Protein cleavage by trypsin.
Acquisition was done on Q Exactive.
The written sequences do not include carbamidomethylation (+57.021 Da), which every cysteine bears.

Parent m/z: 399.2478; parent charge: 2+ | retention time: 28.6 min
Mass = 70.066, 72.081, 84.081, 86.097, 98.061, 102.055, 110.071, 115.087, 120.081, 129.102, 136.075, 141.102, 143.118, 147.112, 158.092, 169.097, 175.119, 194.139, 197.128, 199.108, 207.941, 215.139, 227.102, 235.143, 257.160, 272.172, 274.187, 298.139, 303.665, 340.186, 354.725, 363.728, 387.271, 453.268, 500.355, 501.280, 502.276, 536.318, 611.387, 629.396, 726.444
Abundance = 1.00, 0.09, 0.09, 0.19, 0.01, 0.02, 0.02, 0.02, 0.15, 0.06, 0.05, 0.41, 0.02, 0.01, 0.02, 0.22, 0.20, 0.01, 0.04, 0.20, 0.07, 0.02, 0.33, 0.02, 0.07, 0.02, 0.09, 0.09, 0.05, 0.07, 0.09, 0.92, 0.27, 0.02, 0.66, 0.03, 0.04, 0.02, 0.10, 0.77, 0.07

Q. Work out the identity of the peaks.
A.
- y1 +R, 175.119
- y2 +V, 274.187
- y3 +I, 387.271
- y4 +I, 500.355
- y5 +E, 629.396
- y6 +P, 726.444
- y6²⁺, 363.728
- b2 +AP, 169.097
- b3 +E, 298.139
- y1-NH3, 158.092
- y2-NH3, 257.160
- y5-H2O, 611.387
- y6-H2O²⁺, 354.725
- a2, 141.102
- int PE-CO, 199.108
- int PE, 227.102
- int PEI, 340.186
- int PEII, 453.268
- Imm-P, 70.066
- Imm-V, 72.081
- Imm-L/I, 86.097
- Imm-E, 102.055

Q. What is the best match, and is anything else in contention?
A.
#1 APEIIVR, 99%

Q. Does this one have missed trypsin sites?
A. No site was missed.

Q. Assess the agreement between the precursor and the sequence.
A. Expected m/z 399.2476; deviation +0.4 ppm.

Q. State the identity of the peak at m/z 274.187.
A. The peak at m/z 274.187 is y2: the last 2 residues (VR), charge 1+.

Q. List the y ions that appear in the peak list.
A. y1, y2, y3, y4, y5 and y6.